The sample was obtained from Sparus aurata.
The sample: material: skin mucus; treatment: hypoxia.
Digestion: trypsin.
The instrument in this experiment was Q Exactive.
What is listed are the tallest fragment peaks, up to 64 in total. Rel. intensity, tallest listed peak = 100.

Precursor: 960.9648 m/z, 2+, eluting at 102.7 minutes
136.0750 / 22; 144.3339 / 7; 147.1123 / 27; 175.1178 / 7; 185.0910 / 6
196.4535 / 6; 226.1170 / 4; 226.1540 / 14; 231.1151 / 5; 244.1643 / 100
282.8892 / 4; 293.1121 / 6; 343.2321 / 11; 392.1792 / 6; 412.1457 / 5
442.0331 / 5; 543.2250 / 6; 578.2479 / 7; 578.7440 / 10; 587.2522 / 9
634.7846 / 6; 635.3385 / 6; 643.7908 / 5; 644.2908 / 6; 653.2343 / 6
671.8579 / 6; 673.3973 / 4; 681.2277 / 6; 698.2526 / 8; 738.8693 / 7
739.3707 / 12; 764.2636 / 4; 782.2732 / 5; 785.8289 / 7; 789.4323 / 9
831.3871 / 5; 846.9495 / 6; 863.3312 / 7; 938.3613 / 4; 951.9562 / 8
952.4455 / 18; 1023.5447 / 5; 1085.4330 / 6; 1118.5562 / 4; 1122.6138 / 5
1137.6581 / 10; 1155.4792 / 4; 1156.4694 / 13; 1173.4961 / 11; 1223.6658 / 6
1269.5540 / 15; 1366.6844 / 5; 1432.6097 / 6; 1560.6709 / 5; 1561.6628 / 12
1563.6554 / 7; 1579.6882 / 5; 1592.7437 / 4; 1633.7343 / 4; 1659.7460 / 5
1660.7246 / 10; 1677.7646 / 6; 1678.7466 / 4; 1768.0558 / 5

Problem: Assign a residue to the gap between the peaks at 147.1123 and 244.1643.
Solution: Observed difference: 97.0520. Matching residue: proline (P). Residue mass: 97.0528.

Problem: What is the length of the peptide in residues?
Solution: 17 residues in total.

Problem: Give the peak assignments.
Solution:
136.0750	Imm-Y
147.1123	y1
226.1540	y2-H2O
244.1643	y2
293.1121	int. YE
343.2321	y3
392.1792	int. YEV
412.1457	b4-H2O
543.2250	b10-NH3^2+
578.2479	b11-H2O^2+
578.7440	b11-NH3^2+
587.2522	b11^2+
634.7846	b12-H2O^2+
635.3385	y5
643.7908	b12^2+
644.2908	b12^2+ isotope
671.8579	y12-H2O^2+
681.2277	b6-NH3
698.2526	b6
782.2732	b7-NH3
938.3613	b9-NH3
951.9562	prec-H2O^2+
952.4455	prec-NH3^2+
1023.5447	y9
1085.4330	b10-NH3
1122.6138	y10
1155.4792	b11-H2O
1156.4694	b11-NH3
1173.4961	b11
1223.6658	y11
1269.5540	b12-NH3
1432.6097	b13-NH3
1560.6709	b14-H2O
1561.6628	b14-NH3
1659.7460	b15-H2O
1660.7246	b15-NH3
1677.7646	b15

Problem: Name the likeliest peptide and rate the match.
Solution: {"QGEDMHTVGFAIYEVPK": 0.99}

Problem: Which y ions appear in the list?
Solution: y1, y2, y3, y5, y9, y10 and y11.

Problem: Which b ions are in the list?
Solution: b6, b11, b12 and b15.

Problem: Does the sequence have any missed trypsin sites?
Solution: No site was missed.

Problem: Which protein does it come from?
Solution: calpain-2 (U5YQL7), residues 419 to 435.